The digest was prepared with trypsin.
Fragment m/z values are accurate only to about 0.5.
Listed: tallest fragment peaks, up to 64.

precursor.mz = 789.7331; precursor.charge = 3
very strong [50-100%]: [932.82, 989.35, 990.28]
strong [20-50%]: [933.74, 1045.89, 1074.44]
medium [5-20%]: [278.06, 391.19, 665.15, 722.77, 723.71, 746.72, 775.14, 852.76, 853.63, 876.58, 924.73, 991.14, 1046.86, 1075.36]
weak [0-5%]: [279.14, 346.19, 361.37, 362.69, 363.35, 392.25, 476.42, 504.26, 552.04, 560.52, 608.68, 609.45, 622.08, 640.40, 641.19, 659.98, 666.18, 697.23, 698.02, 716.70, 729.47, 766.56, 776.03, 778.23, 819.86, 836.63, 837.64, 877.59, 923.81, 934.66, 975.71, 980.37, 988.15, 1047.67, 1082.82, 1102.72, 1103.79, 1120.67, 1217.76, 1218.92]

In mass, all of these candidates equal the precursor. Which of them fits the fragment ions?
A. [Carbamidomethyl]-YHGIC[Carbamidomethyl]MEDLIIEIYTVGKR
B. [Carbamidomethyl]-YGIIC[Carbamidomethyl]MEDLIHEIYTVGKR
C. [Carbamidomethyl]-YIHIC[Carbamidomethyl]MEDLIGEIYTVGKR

Answer: B

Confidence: 0.85
Peak labels: 989.35 = y16^2+ | 932.82 = y15^2+ | 1045.89 = y17^2+ | 1074.44 = y18^2+ | 852.76 = y14^2+ | 278.06 = b2 | 391.19 = b3 | 665.15 = y11^2+ | 766.56 = b12^2+ | 504.26 = b4 | 552.04 = y9^2+ | 1102.72 = y9 | 392.25 = b3 13C | 1103.79 = y9 13C